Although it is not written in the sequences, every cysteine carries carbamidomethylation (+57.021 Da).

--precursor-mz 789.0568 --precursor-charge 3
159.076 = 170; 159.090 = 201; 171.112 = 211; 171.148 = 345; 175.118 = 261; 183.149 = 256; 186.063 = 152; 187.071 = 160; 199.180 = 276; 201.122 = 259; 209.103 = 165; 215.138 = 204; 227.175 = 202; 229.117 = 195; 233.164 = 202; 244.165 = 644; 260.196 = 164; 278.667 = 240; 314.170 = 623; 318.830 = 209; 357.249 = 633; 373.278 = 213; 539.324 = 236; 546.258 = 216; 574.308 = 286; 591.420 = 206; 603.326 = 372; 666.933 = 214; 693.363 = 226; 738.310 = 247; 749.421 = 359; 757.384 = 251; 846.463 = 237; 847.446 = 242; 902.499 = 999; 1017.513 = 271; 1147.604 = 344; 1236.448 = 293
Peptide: VVDLQSGTFSDAQDPLGYDPLK (0.60)
Peak assignments:
| m/z | ion |
|---|---|
| 260.196 | y2 |
| 357.249 | y3 |
| 902.499 | y8 |
| 314.170 | b3 |
| 171.148 | a2 |
| 546.258 | internal PLGYD |

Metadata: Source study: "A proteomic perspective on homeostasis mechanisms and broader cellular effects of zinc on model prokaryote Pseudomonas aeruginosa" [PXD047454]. The sample analysed here came from Pseudomonas aeruginosa PAO1. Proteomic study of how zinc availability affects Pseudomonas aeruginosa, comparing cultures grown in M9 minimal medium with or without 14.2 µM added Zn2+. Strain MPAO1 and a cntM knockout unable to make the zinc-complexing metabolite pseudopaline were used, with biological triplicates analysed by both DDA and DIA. Sample details: material: cells; medium: M9 minimal medium; time: 16 h (mid-log phase). Proteins were digested with trypsin. Measured on Q Exactive.